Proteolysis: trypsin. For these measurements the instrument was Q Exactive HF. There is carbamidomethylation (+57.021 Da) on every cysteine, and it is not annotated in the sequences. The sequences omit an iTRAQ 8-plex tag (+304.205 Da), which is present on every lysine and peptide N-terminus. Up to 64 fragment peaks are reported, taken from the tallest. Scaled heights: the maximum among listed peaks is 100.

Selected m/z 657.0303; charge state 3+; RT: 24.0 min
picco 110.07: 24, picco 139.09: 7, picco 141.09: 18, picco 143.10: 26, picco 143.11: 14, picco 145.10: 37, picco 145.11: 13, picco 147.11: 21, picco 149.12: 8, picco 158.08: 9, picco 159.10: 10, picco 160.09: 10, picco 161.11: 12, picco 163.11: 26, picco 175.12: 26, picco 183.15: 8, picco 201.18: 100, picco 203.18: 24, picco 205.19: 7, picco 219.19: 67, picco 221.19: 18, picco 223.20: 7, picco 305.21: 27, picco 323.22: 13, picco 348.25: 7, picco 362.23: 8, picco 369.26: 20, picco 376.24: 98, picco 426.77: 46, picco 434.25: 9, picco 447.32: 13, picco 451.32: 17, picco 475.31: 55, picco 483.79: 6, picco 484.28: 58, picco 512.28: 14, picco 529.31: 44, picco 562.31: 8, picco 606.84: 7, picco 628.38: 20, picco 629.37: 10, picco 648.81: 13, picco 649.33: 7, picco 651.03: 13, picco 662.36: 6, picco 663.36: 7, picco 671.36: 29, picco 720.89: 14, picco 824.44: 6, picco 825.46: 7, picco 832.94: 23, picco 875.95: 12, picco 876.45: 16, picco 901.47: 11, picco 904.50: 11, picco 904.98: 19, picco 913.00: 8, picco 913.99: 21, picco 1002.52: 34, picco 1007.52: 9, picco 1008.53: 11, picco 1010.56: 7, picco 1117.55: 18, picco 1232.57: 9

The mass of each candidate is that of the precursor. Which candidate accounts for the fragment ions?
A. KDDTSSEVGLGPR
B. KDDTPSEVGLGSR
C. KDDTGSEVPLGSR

Choice C (KDDTGSEVPLGSR). b and y ions that find a matching peak: 8 for A, 9 for B and 14 for C.

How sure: very strong
Ion assignments:
- y1 +R, 175.12
- y3++ +GS, 160.09
- y5 +PL, 529.31
- y6 +V, 628.38
- y9 +GSE, 901.47
- y10 +T, 1002.52
- y11 +D, 1117.55
- y12 +D, 1232.57
- b1++ +K, 369.26
- b2++ +D, 426.77
- b3++ +D, 484.28
- b6++ +TGS, 606.84
- b7++ +E, 671.36
- b8++ +V, 720.89
- y5-NH3, 512.28
- b7-H2O++, 662.36
- prec-H2O+++, 651.03